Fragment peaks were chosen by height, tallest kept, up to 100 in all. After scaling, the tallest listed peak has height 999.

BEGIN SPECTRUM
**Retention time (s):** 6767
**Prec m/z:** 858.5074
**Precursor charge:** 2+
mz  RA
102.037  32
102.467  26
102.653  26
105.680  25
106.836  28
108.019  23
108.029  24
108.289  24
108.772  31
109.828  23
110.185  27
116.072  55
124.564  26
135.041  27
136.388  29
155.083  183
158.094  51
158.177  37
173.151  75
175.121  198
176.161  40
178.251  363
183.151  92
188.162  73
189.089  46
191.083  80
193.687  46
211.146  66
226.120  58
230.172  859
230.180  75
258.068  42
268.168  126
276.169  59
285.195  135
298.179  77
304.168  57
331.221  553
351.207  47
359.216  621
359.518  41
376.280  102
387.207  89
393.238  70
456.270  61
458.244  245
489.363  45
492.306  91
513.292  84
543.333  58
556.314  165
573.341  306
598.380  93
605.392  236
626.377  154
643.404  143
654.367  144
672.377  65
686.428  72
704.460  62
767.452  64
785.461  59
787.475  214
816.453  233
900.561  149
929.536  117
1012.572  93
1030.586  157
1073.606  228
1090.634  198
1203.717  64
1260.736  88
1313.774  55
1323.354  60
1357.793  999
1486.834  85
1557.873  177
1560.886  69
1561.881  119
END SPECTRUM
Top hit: [TMT6plex]-EPGLW[Trp->Kynurenin]LTIPLSTR
Confidence: strong, 90%
Modifications: a TMT 6/10/11-plex tag on the N-terminus and oxidation to kynurenine on W5
Chemical formula: C76[13C]4H131N18[15N]O22
Theoretical neutral mass: 1714.9821 Da
Error: +10.6 ppm
Intensity explained: 67%
Cleavages seen: 10 of 12
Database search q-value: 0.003
Protein match: Band 7 protein (Dhaf_0786, B8FWW4)
Residues: 74-86
Organism: Desulfitobacterium hafniense
Identified fragments: {"PG internal": 155.083, "y1-NH3": 158.094, "y1": 175.121, "IP-CO internal": 183.151, "ST internal": 189.089, "IP internal": 211.146, "whole tag": 230.172, "PGL internal": 268.168, "y2": 276.169, "PLS internal": 298.179, "LW[Trp->Kynurenin] internal": 304.168, "a1": 331.221, "b1": 359.216, "b2": 456.270, "PGLW[Trp->Kynurenin] internal": 458.244, "b3": 513.292, "y5-NH3": 556.314, "y5": 573.341, "a4": 598.380, "b4": 626.377, "PGLW[Trp->Kynurenin]LT internal": 672.377, "y6": 686.428, "y7": 787.475, "b5": 816.453, "y8": 900.561, "b6": 929.536, "b7-H2O": 1012.572, "b7": 1030.586, "y9-NH3": 1073.606, "y9": 1090.634, "y10": 1203.717, "y11": 1260.736, "y12": 1357.793}

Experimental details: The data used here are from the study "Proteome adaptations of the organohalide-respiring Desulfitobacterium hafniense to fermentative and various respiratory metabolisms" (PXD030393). Taxonomy: Desulfitobacterium hafniense DCB-2. Experimental condition: strain: DCB-2; material: cells; extract: OFF-Gel peptide fraction; fraction: 07. Protein digestion was performed with trypsin. The instrument was Orbitrap Fusion Lumos, and the fragmentation method was HCD.